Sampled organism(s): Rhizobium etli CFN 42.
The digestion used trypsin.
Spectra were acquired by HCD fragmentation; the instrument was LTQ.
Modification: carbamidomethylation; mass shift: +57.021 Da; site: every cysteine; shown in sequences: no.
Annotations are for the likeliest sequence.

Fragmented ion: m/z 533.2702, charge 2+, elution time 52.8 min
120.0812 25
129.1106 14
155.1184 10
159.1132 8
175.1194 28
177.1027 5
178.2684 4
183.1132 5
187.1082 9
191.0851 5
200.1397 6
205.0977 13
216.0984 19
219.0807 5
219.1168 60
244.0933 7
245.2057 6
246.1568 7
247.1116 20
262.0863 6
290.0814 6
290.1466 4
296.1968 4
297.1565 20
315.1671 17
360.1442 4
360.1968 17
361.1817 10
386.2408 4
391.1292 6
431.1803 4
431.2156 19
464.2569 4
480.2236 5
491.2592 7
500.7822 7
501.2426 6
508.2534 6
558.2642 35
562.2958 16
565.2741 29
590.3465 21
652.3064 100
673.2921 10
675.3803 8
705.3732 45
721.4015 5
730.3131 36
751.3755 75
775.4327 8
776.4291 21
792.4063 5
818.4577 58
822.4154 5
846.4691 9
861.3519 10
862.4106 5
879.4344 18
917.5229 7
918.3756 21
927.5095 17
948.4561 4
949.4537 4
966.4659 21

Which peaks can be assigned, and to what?
y1 +R (175.1194) | y2 +D (290.1466) | y3 +A (361.1817) | y4 +F (508.2534) | y5 +G (565.2741) | y6 +S (652.3064) | y7 +V (751.3755) | y8 +Q (879.4344) | y9 +S (966.4659) | b2 +VS (187.1082) | b3 +Q (315.1671) | y8-NH3 (862.4106) | y8-H2O²⁺ (431.2156) | y9-H2O (948.4561) | b3-H2O (297.1565) | a2 (159.1132) | internal SQ (216.0984) | Imm-F (120.0812) | y9-H2O iso1 (949.4537)

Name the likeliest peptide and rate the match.
VSQVSGFADR (very strong)
Probable co-eluting peptide: FGMGDGPNDR, charge 2, m/z 533.23; its peaks: b2 (205.0977) | y4 (501.2426) | y5 (558.2642) | y6 (673.2921) | y7 (730.3131) | y8 (861.3519) | y9 (918.3756)